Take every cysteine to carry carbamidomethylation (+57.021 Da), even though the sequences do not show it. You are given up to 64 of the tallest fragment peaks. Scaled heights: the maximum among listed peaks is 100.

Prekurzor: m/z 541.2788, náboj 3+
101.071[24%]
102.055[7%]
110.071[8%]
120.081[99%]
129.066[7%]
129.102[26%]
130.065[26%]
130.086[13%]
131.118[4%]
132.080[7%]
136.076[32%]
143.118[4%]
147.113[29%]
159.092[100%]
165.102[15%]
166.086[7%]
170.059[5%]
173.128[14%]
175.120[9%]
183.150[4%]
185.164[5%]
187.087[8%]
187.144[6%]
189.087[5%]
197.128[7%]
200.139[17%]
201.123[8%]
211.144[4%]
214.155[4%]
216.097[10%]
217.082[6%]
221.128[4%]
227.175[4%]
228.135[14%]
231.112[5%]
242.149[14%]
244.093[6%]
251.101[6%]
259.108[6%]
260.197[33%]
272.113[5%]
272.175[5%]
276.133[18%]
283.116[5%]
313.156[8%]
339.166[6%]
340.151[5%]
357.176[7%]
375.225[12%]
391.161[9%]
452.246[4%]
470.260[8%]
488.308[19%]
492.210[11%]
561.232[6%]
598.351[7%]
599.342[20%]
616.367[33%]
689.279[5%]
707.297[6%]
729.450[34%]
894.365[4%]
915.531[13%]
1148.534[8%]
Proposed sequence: FQDTSQWLQIDLK - 0.99
PTMs: none | Formula: C74H112N18O23 | Theoretical neutral mass: 1620.8148 Da | Mass error: -0.1 ppm | Explained intensity: 67% | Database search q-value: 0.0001 | Protein's organism: Danio rerio
Peak identities: imm(W) = 159.092 | imm(F) = 120.081 | y6 = 729.450 | y5 = 616.367 | y2 = 260.197 | y1 = 147.113 | y1-18 = 129.102 | imm(Q) = 101.071 | y5-17 = 599.342 | y4 = 488.308 | b2 = 276.133 | int. LQ = 242.149 | y1-17 = 130.086 | y7 = 915.531 | y3 = 375.225 | b4 = 492.210 | int. SQ = 216.097 | b3 = 391.161 | int. LQID = 470.260 | y5-18 = 598.351 | int. QID = 357.176 | b6 = 707.297 | int. QD = 244.093 | int. DT = 217.082 | b5-18 = 561.232 | b2-17 = 259.108 | int. TS = 189.087 | int. LQ-28 = 214.155

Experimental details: Source species: Danio rerio. The sample: material: larval heads. Cleaved with trypsin. Instrument of acquisition: Q Exactive. The peak lists were processed by MaxQuant, which moves fragments of known charge to their 1+ m/z.